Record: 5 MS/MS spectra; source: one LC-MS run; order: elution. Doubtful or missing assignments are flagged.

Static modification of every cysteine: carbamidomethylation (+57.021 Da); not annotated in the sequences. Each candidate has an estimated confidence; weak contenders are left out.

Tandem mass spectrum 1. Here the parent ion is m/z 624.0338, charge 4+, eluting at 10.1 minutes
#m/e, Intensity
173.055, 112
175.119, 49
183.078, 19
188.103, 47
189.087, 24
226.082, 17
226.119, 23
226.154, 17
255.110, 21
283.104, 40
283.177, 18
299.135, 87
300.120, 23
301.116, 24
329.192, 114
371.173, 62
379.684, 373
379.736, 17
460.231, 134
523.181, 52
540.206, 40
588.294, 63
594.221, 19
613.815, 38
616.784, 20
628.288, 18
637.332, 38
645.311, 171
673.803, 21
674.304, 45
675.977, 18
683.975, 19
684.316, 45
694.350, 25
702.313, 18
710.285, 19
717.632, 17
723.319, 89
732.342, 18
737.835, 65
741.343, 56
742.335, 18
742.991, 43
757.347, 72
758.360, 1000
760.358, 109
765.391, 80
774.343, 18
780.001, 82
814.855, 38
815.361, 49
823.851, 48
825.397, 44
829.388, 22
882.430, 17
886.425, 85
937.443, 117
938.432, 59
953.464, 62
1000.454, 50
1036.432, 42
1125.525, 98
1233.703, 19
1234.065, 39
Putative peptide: GDAGPAGPKGEP(ox)GSP(ox)GENGAP(ox)GQMGPR (favoured, 65%)
Fragment ions: 758.360 y(7); 379.684 y(7)(2+); 645.311 y(6); 460.231 y(4); 937.443 b(11); 329.192 y(3); 173.055 b(2); 1125.525 y(24)(2+); 299.135 P(ox)GQ internal; 886.425 y(9); 588.294 y(5); 371.173 y(7)-NH3(2+); 741.343 y(7)-NH3; 1000.454 y(10); 175.119 y(1); 823.851 b(19)-H2O(2+); 674.304 b(16)-NH3(2+); 283.104 b(4)-H2O; 301.116 b(4); 300.120 GEP(ox) internal; 226.119 AGP internal; 829.388 y(8); 673.803 b(16)-H2O(2+); 774.343 y(25)(3+); 628.288 y(6)-NH3; 283.177 GPK internal; 226.154 PK internal; 226.082 b(3)-H2O

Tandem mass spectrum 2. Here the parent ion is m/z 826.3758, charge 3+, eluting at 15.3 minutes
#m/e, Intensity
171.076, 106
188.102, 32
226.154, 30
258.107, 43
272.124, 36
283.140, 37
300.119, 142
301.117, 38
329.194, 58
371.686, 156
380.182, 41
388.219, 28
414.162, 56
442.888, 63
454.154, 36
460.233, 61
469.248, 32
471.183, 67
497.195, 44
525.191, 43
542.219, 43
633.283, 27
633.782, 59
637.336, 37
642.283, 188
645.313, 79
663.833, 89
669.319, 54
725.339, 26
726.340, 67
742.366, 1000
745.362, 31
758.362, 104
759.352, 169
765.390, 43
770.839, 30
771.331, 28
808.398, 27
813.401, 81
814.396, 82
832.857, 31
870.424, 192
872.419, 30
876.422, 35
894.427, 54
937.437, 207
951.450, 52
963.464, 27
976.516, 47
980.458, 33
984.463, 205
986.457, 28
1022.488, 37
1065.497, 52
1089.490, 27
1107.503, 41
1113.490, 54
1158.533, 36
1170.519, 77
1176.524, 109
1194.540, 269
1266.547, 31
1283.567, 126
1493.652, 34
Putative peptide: GDAGPAGPKGEP(ox)GSP(ox)GENGAPGQMGPR (favoured, 75%)
Fragment ions: 742.366 y(7); 1194.540 b(14); 937.437 b(11); 984.463 y(10); 870.424 y(9); 642.283 y(13)(2+); 371.686 y(7)(2+); 300.119 GEP(ox) internal; 1283.567 y(13); 1176.524 b(14)-H2O; 171.076 P(ox)G internal; 813.401 y(8); 645.313 y(6); 1170.519 y(12); 471.183 P(ox)GENG internal; 460.233 y(4); 633.782 y(13)-NH3(2+); 329.194 y(3); 414.162 P(ox)GEN internal; 1113.490 y(11); 258.107 P(ox)GS internal; 542.219 P(ox)GENGA internal; 1107.503 b(13); 301.117 b(4); 283.140 PGQ internal; 1493.652 b(17); 1266.547 y(13)-NH3; 832.857 b(19)(2+); 226.154 PK internal; 770.839 y(16)(2+); 633.283 y(13)-H2O(2+); 1089.490 b(13)-H2O; 808.398 b(10); 725.339 y(7)-NH3

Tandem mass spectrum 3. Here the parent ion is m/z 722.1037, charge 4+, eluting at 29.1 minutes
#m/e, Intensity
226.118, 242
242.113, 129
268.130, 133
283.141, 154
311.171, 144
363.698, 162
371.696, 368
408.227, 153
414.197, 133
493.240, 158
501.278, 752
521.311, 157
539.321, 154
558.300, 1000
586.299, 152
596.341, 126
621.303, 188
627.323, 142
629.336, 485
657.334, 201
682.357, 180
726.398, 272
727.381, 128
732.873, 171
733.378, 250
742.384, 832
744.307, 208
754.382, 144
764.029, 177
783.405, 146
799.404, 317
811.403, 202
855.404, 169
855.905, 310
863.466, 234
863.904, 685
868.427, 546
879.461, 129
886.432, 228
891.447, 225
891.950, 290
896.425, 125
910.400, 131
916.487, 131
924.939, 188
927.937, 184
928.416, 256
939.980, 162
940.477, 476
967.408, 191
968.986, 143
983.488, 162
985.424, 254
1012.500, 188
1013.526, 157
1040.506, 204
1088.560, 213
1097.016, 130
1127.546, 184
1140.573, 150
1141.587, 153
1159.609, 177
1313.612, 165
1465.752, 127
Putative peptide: GLTGPIGPP(ox)GPAGAP(ox)GDKGESGPSGP(ox)AGPTGAR (favoured, 70%)
Fragment ions: 558.300 y(6); 742.384 y(8); 501.278 y(5); 863.904 y(19)(2+); 868.427 y(10)-H2O; 629.336 y(7); 371.696 y(8)(2+); 799.404 y(9); 226.118 GPA internal; 863.466 b(10); 886.432 y(10); 1040.506 y(12); 1127.546 y(13); 927.937 y(21)(2+); 764.029 y(26)(3+); 1159.609 b(14); 1313.612 y(15); 983.488 y(11); 493.240 PP(ox)GPAG internal; 521.311 b(6)-H2O; 283.141 GPAG internal; 539.321 b(6); 408.227 b(5)-H2O; 1141.587 b(14)-H2O; 311.171 b(4)-H2O; 414.197 P(ox)GDK internal; 268.130 GPP(ox) internal; 1097.016 y(25)(2+); 242.113 GAP(ox) internal; 596.341 b(7)

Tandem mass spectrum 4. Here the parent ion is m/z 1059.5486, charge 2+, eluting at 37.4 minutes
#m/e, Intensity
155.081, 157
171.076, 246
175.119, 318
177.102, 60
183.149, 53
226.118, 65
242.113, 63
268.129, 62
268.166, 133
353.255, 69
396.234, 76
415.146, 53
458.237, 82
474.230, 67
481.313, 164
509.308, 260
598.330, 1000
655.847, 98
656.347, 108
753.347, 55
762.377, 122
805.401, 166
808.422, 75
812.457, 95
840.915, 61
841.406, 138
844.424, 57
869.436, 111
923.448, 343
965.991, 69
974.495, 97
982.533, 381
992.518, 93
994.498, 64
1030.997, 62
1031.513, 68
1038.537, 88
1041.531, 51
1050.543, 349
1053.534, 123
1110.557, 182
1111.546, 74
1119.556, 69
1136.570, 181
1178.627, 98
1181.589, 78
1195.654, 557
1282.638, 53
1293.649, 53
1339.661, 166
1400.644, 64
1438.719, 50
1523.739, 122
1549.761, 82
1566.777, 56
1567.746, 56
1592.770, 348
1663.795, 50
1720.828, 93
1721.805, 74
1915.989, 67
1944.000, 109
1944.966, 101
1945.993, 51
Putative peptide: LGPLGAP(ox)GEDGRP(ox)GPP(ox)GSIGIR (outside chance, 35%)
Fragment ions: 598.330 y(12)(2+); 1195.654 y(12); 982.533 y(10); 1050.543 prec-H2O(2+); 1592.770 y(16)-NH3; 923.448 b(10); 175.119 y(1); 509.308 b(6); 171.076 P(ox)G internal; 1136.570 b(12); 805.401 y(16)(2+); 481.313 a(6); 155.081 GP internal; 268.166 b(3); 869.436 y(18)(2+); 1944.000 b(21); 656.347 y(13)(2+) 13C; 655.847 y(13)(2+); 1178.627 y(12)-NH3; 974.495 y(20)(2+); 812.457 y(8); 1720.828 y(18)-NH3; 808.422 b(9); 965.991 y(20)-NH3(2+); 1915.989 a(21); 994.498 y(21)-NH3(2+); 242.113 GAP(ox) internal; 268.129 P(ox)GP internal; 840.915 y(17)(2+); 415.146 P(ox)GED internal; 1293.649 y(13)-NH3; 1663.795 y(17)-NH3

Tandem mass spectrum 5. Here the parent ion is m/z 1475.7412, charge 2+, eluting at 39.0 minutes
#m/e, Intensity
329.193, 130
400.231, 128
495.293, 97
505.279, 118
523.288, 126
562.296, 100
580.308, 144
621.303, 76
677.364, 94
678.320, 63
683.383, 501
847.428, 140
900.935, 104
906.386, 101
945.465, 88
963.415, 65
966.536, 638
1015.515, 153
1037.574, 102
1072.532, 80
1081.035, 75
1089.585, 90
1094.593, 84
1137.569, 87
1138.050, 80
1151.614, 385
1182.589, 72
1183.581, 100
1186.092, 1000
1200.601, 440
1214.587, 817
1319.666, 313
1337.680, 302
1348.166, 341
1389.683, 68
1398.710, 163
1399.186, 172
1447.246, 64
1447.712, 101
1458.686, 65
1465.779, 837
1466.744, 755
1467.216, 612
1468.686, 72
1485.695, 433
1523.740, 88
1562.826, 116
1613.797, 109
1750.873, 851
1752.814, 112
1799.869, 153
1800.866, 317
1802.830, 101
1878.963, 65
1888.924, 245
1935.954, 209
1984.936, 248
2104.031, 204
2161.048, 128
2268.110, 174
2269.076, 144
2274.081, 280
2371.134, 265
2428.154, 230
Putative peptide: GPTGPIGPP(ox)GPAGQP(ox)GDKGEGGAP(ox)GLP(ox)GIAGPR (favoured, 75%)
Fragment ions: 1186.092 y(26)(2+); 1750.873 y(19); 1465.779 y(16); 1214.587 y(27)(2+); 1466.744 prec-H2O(2+); 966.536 y(10); 1467.216 prec-NH3(2+); 683.383 y(7); 1200.601 b(14); 1485.695 b(17); 1151.614 y(13); 1348.166 y(30)(2+); 1800.866 b(20) 13C; 1319.666 y(29)(2+); 1337.680 y(15); 2274.081 y(25); 2371.134 y(26); 1984.936 b(23); 2428.154 y(27); 1935.954 y(21); 2104.031 y(23); 2268.110 b(26); 1398.710 y(31)(2+); 1015.515 b(12); 1799.869 b(20); 580.308 b(7); 847.428 b(10); 329.193 y(3); 400.231 y(4); 2161.048 y(24); 523.288 b(6); 505.279 b(6)-H2O; 1613.797 b(18); 1037.574 y(11); 562.296 b(7)-H2O; 1183.581 b(14)-NH3; 495.293 a(6); 677.364 b(8); 1137.569 y(25)(2+); 1094.593 y(12); 1072.532 b(13); 1081.035 y(24)(2+); 1468.686 b(17)-NH3; 1182.589 b(14)-H2O; 1389.683 y(31)-H2O(2+); 1878.963 y(20); 1447.246 y(32)(2+)

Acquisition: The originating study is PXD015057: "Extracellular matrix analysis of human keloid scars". Sample: Homo sapiens. The sample: material: dermis (de-epithelialized skin); extract: 4 M guanidine hydrochloride (integral ECM fraction). Proteolysis was carried out with trypsin. Spectra from Q Exactive.